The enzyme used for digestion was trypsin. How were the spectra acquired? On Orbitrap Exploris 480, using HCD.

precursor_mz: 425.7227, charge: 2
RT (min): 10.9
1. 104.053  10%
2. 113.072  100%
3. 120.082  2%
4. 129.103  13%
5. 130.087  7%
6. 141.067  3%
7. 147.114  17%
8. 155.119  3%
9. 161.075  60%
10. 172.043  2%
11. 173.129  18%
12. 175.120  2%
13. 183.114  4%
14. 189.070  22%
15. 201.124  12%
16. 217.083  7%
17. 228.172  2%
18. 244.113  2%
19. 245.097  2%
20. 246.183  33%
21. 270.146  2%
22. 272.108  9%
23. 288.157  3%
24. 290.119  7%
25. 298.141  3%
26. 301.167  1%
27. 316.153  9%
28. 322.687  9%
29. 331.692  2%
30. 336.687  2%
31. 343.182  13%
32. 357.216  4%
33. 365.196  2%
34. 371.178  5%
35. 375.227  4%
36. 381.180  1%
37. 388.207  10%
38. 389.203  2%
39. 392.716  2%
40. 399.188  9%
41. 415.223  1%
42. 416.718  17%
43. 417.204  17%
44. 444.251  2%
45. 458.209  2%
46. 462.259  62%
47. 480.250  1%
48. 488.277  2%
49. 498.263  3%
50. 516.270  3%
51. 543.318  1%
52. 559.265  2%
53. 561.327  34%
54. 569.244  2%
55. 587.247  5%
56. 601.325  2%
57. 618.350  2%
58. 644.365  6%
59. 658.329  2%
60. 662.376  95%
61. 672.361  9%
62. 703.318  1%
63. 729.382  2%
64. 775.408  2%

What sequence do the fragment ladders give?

The precursor ion at m/z 425.7227 carries charge 2+, so its neutral mass is 849.431 Da.

y ions: C-terminus first, starting mass water plus a proton (19.018):
y1 147.114: +128.096 = K
y2 246.183: +99.069 = V
y3 375.227: +129.044 = E
y4 462.259: +87.032 = S
y5 561.327: +99.068 = V
y6 662.376: +101.049 = T
Spacing between the final y ion and MH+: 188.06 = possibly G + M, or S + T (order not shown)

From a start of one proton (1.007), the b ions read from the N-terminal end:
b2 189.070: +188.063 = possibly G + M, or S + T (order not shown)
b3 290.119: +101.049 = T

Together the steps give [188.063 Da]TVSEVK, with each open stretch written as its mass.

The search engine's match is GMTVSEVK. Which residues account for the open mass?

GM weighs 188.062, for the gap of 188.063.
Whole peptide: calculated 849.427 Da, measured 849.431.

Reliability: very strong, 99%
Marked peaks:
147.114 y1+
246.183 y2+
375.227 y3+
462.259 y4+
561.327 y5+
662.376 y6+
331.692 y6++
189.070 b2+
290.119 b3+
129.103 y1-H2O+
130.087 y1-NH3+
228.172 y2-H2O+
357.216 y3-H2O+
444.251 y4-H2O+
543.318 y5-H2O+
644.365 y6-H2O+
322.687 y6-H2O++
775.408 y7-H2O+
388.207 y7-H2O++
272.108 b3-H2O+
371.178 b4-H2O+
458.209 b5-H2O+
587.247 b6-H2O+
161.075 a2+
416.718 precursor-H2O++
173.129 int. TV-CO
183.114 int. TV-H2O
201.124 int. TV
217.083 int. SE
270.146 int. TVS-H2O
288.157 int. TVS
298.141 int. VSE-H2O
316.153 int. VSE
415.223 int. VSEV
104.053 imm M